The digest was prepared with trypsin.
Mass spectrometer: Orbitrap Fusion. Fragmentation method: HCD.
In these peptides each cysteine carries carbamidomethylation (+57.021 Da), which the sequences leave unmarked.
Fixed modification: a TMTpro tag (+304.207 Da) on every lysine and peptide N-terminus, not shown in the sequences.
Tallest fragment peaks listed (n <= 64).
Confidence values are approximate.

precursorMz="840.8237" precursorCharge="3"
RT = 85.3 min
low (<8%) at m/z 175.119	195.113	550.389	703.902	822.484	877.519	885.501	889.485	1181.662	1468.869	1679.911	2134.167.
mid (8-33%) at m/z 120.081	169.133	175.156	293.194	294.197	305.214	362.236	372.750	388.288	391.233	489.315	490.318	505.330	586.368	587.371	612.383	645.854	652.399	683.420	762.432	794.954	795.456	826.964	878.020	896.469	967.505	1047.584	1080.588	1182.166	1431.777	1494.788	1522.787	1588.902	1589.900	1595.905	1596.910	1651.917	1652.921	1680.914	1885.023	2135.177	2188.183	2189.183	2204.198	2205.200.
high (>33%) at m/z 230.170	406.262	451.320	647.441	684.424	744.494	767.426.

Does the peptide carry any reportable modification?
No, none.

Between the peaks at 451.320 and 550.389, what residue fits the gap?
Between the peaks lies a gap of 99.069, matching valine (V), for which the residue mass is 99.068.

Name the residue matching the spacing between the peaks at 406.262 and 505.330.
Gap 99.068: valine (V), residue mass 99.068.

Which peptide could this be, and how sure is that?
TVFDEAIRAVLCPPPVK
Reliability: high, 99%

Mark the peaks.
451.320 → y1
550.389 → y2
647.441 → y3
744.494 → y4
372.750 → y4^2
877.519 → y13^2
406.262 → b1
505.330 → b2
652.399 → b3
767.426 → b4
896.469 → b5
967.505 → b6
1080.588 → b7
703.902 → b10^2
1679.911 → b12
645.854 → b9-17^2
1651.917 → a12
195.113 → internal PP
391.233 → internal PPPV
120.081 → imm(F)
305.214 → whole tag
878.020 → y13^2 isotope
1652.921 → a12 isotope
1680.914 → b12 isotope

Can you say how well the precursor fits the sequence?
Calculation gives m/z 840.8216, hence an error of +2.4 ppm.

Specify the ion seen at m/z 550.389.
m/z 550.389: y2, the last 2 residues (VK), charge 1+.

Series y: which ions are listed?
y1, y2, y3, y4 and y13.